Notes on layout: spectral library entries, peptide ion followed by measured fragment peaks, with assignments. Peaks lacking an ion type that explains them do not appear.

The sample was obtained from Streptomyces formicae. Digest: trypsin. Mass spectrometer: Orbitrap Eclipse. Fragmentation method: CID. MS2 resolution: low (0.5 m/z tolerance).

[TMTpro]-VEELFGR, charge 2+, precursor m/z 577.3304
215.03 16 y2-NH3
404.26 33 b1
492.22 87 y4
493.18 15 y4 M+1
533.27 74 b2
568.34 43 precursor-H2O++
621.34 46 y5
662.38 100 b3
750.42 27 y6
775.42 55 b4
922.52 31 b5
979.54 30 b6
980.64 15 b6 M+1
Confidence: 99%

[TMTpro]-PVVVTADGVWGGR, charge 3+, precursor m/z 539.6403
232.16 7 y2
288.15 8 y5++
289.17 41 y3
350.22 19 b4++
427.23 71 b6-H2O++
436.36 23 b6++
451.17 11 y9-NH3++ or y9-H2O++
459.70 13 y9++
475.19 79 y4
476.21 13 y4 M+1
493.80 18 b7++
501.34 6 b2
509.22 11 y10++
522.37 48 b8++
533.72 11 precursor-H2O+++
562.77 8 b9-H2O++
571.89 100 b9++
572.40 30 a3
574.31 9 y5
600.44 30 b3
601.28 6 b3 M+1
631.30 33 y6
632.30 6 y6 M+1
664.85 48 b10++
693.35 17 b11++
699.45 28 b4
700.46 6 b4 M+1
746.33 44 y7
747.37 16 y7 M+1
817.39 12 y8
918.40 10 y9
Confidence: 99%